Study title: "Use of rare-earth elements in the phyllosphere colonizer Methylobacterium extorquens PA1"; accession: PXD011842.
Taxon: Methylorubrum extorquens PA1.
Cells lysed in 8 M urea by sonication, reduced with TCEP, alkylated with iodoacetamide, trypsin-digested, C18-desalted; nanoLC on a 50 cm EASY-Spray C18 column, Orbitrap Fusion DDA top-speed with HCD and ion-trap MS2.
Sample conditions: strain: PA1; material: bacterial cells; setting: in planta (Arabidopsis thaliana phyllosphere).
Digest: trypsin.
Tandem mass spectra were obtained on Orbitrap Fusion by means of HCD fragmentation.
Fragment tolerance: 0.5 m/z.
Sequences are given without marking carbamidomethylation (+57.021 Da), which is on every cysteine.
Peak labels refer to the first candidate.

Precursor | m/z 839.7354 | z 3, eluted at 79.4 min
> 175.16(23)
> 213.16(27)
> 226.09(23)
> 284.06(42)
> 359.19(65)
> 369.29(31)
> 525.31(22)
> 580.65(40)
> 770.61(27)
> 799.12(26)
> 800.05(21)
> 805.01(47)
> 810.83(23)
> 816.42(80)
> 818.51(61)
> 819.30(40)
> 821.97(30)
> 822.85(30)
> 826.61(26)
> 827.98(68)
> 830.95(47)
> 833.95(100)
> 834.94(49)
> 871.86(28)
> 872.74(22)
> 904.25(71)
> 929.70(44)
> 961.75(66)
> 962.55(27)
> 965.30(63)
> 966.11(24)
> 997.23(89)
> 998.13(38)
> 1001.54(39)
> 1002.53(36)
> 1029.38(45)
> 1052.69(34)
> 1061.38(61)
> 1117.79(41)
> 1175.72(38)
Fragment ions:
175.16  y1
1001.54  y8
810.83  y14 2+
904.25  y16 2+
961.75  y17 2+
997.23  y18 2+
1061.38  y19 2+
1117.79  y20 2+
816.42  y22 3+
284.06  b3
525.31  b5
833.95  prec-H2O 3+
Top candidate: APDLQADGEM(ox)QADSALSELIRDR, high
Modifications: oxidation on M10
Precursor mass error: +1.2 ppm
Intensity explained: 38%
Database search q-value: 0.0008
Precursor neutral mass: 2516.184 Da